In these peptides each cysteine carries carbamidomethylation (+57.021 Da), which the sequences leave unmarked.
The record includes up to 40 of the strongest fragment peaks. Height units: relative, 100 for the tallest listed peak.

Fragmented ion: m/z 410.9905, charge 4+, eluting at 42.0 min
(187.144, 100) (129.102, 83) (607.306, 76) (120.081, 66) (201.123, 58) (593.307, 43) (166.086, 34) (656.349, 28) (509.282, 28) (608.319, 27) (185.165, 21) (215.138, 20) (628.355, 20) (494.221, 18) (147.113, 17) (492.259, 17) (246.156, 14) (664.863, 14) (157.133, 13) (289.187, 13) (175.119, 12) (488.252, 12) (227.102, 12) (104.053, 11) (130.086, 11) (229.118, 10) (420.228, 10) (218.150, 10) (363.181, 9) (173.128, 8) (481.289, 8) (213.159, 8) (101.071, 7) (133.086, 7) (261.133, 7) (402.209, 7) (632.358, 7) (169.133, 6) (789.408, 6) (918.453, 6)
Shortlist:
1. ALKPEVDKLNIMAAK (confidence 0.90)
PTMs: none
Molecular formula: C73H129N19O21S
Calculated mass: 1639.9331 Da
Matched intensity: 30%
Backbone bonds with an ion: 5 of 14
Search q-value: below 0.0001
Protein match: Catenin alpha-1 (CTNNA1, P35221)
Taxon: Homo sapiens
Labelled peaks:
- imm(M), 104.053
- y1-H2O+, 129.102
- y1-NH3+, 130.086
- y1+, 147.113
- a2+, 157.133
- y2-NH3+, 201.123
- y2+, 218.150
- y3+, 289.187
- y4+, 420.228
- y12-NH3++, 656.349
- y12++, 664.863

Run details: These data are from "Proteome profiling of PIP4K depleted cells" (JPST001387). The biological material was derived from Homo sapiens. Sample details: strain: U2OS; material: cells. Protease used: trypsin. Instrument = Q Exactive.